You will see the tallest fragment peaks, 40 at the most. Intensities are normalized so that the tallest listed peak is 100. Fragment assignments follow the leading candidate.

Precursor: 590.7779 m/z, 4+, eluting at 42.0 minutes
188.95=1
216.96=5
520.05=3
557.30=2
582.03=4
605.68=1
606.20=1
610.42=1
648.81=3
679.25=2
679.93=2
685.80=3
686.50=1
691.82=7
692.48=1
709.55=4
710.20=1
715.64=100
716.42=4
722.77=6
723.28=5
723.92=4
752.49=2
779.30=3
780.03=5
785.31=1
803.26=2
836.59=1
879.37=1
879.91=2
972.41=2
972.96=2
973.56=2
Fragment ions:
y19+++ or y6	715.64
y18+++	691.82
y12++	722.77
b2	216.96
y17+++	648.81
y13++	779.30
y13+++	520.05
y17++	972.41
Peptide matches:
1. SEAEDASLLSFM[+15.9949]QGYMKHATK (uncertain)
2. SEAEDASLLSFMQGYM[+15.9949]KHATK (uncertain)
Same sequence; the site is what is uncertain.
From protein: Apolipoprotein C-III (APOC3, P02656); Organism: Homo sapiens; Neutral mass: 2359.082 Da

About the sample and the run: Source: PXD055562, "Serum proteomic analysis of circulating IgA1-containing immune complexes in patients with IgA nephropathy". Sampled organism(s): Homo sapiens. Digested with trypsin. The instrument in this experiment was LTQ Orbitrap Velos. Fragments were measured at unit resolution, so match them within 0.5 m/z.